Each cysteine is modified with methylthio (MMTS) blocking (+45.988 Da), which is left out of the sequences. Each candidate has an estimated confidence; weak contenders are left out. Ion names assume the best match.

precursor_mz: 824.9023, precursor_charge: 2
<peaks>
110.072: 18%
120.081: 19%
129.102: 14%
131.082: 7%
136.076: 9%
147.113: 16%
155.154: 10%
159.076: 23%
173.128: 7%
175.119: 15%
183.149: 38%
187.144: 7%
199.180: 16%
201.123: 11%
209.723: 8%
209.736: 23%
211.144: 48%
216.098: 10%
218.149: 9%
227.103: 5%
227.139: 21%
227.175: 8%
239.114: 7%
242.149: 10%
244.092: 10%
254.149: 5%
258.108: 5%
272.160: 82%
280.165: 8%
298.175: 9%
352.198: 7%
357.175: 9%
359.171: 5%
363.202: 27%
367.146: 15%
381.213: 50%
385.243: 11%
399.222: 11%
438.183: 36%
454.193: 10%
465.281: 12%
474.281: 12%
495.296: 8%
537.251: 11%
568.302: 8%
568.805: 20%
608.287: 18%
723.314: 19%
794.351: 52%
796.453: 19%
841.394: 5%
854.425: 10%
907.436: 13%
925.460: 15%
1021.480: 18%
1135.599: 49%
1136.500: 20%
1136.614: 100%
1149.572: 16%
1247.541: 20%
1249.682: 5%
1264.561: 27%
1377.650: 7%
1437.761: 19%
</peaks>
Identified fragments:
mz,ion
147.11,y1 +K
218.15,y2 +A
367.15,y3 +C
438.18,y4 +A
537.25,y5 +V
608.29,y6 +A
723.31,y7 +D
794.35,y8 +A
907.44,y9 +I
1021.48,y10 +N
1136.50,y11 +D
1264.56,y12 +Q
1377.65,y13 +L
159.08,b2 +SA
272.16,b3 +L
385.24,b4 +L
129.10,y1-H2O
201.12,y2-NH3
1247.54,y12-NH3
254.15,b3-H2O
495.30,b5-H2O
131.08,a2
242.15,int AVA
258.11,int ADA
357.18,int LQD
Suggested sequence: SALLQDNIADAVACAK - 99%
PTMs: only the fixed ones
Calculated monoisotopic mass: 1647.7960 Da
Bond coverage: 14 of 15
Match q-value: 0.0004
From protein: Lysozyme C (LYZ, P61626)
Precursor neutral mass: 1647.790 Da
Cleavage: one end was not made by the enzyme
Residues the ladder does not order: S1-A2

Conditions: Species in the dataset: Caenorhabditis elegans and Homo sapiens. The protein sample was treated with trypsin for digestion. The spectra were recorded with HCD fragmentation.